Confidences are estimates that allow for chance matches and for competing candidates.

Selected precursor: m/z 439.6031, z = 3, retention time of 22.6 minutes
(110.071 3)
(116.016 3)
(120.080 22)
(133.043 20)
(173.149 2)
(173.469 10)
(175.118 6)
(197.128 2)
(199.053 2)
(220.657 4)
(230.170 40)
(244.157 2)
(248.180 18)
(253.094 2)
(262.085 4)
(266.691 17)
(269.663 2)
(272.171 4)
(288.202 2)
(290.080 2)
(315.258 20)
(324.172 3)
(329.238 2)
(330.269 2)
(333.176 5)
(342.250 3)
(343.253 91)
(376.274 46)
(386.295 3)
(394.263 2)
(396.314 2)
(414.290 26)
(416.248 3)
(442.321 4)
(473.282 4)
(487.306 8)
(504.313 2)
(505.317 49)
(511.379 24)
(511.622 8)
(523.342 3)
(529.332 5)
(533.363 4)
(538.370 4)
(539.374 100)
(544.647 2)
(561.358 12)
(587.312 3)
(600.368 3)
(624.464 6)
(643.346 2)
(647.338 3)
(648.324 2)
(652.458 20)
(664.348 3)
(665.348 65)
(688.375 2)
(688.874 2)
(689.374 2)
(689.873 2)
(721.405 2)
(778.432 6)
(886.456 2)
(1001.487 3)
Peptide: [+229.1629]-IPVIC[+57.0215]EK[+229.1629]
Reliability: good
Alternatives: none found
Formula: C54[13C]8H107N11[15N]2O15S | Monoisotopic mass: 1315.7939 Da | Precursor error: -4.9 ppm | Share of listed intensity explained: 71% | Cleavages seen: 5 of 6 | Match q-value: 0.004 | Protein: Autophagy-related protein (CTHT_0004990, G0RY09) | Residues: 29-35 | Precursor neutral mass: 1315.787 Da
Annotated peaks:
(110.071 3) = n/a
(116.016 3) = n/a
(120.080 22) = n/a
(133.043 20) = C(cam) immonium
(173.149 2) = n/a
(173.469 10) = n/a
(175.118 6) = n/a
(197.128 2) = PV internal
(199.053 2) = n/a
(220.657 4) = n/a
(230.170 40) = whole tag
(244.157 2) = y2-18(2+)
(248.180 18) = n/a
(253.094 2) = n/a
(262.085 4) = C[+57.0215]E-28 internal
(266.691 17) = n/a
(269.663 2) = n/a
(272.171 4) = n/a
(288.202 2) = n/a
(290.080 2) = C[+57.0215]E internal
(315.258 20) = a1
(324.172 3) = y3-18(2+)
(329.238 2) = n/a
(330.269 2) = n/a
(333.176 5) = y3(2+)
(342.250 3) = n/a
(343.253 91) = b1
(376.274 46) = y1
(386.295 3) = n/a
(394.263 2) = n/a
(396.314 2) = n/a
(414.290 26) = n/a
(416.248 3) = n/a
(442.321 4) = n/a
(473.282 4) = n/a
(487.306 8) = y2-18
(504.313 2) = n/a
(505.317 49) = y2
(511.379 24) = a3
(511.622 8) = n/a
(523.342 3) = n/a
(529.332 5) = n/a
(533.363 4) = n/a
(538.370 4) = n/a
(539.374 100) = b3
(544.647 2) = n/a
(561.358 12) = n/a
(587.312 3) = n/a
(600.368 3) = n/a
(624.464 6) = a4
(643.346 2) = n/a
(647.338 3) = y3-18
(648.324 2) = y3-17
(652.458 20) = b4
(664.348 3) = n/a
(665.348 65) = y3
(688.375 2) = n/a
(688.874 2) = n/a
(689.374 2) = n/a
(689.873 2) = n/a
(721.405 2) = n/a
(778.432 6) = y4
(886.456 2) = n/a
(1001.487 3) = n/a

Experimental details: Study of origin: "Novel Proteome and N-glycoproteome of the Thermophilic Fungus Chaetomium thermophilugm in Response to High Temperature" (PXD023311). Material from Thermochaetoides thermophila was analysed. The sample: strain: CGMCC 3.17990; material: mycelium; medium: CCM medium; time: 3 days growth; temperature: 30, 50 and 55 °C mixed in one TMT set; fraction: 14. The digestion used trypsin. The instrument was Q Exactive Plus, and the fragmentation method was HCD.